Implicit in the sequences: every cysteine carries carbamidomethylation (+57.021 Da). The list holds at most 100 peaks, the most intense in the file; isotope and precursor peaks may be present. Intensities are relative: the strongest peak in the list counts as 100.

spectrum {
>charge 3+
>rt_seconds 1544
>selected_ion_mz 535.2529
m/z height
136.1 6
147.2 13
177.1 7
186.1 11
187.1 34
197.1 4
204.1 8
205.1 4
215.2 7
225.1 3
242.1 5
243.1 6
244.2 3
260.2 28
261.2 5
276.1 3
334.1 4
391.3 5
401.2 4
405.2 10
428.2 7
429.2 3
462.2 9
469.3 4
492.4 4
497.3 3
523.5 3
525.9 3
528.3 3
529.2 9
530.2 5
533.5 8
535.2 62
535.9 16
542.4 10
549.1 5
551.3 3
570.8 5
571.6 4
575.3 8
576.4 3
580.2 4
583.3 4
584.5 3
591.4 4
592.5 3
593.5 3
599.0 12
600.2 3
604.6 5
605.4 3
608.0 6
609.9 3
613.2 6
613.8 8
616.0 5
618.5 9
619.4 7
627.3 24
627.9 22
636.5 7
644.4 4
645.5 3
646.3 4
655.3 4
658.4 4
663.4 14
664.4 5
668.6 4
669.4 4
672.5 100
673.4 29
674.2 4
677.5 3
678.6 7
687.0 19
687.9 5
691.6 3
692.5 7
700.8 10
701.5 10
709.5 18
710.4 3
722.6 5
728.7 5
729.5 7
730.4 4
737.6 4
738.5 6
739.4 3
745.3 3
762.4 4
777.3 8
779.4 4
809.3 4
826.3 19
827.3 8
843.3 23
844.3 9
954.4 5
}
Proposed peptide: KDM(ox)ASNYKELGFQG (confidence 99%)
Mods: oxidation on M3
Chemical formula: C69H106N18O24S
Calculated monoisotopic mass: 1602.7348 Da
Explained intensity: 22%
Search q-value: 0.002
Protein: Myoglobin (MB, P02144)
Residues: 141-154
Organism: Homo sapiens
Stretches of unproven order: K1-A4, S5-N6, Q13-G14
Peak assignments:
y2-NH3 or b3-H2O++	187.1
b11++	627.3
b7	826.3
b6	663.4
b10++	599.0
y2-H2O	186.1
b12++	700.8
b9++	542.4
precursor-H2O+++	529.2
b11-H2O++	618.5
b4	462.2
b7 M+1	827.3
y2	204.1
Imm-Y	136.1
b6 M+1	664.4
b8	954.4

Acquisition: Sample source (organism): Homo sapiens. The digest was prepared with trypsin. MS2 spectra: HCD, acquired on Orbitrap Fusion Lumos. The fragment scans are low resolution (about ±0.5 m/z).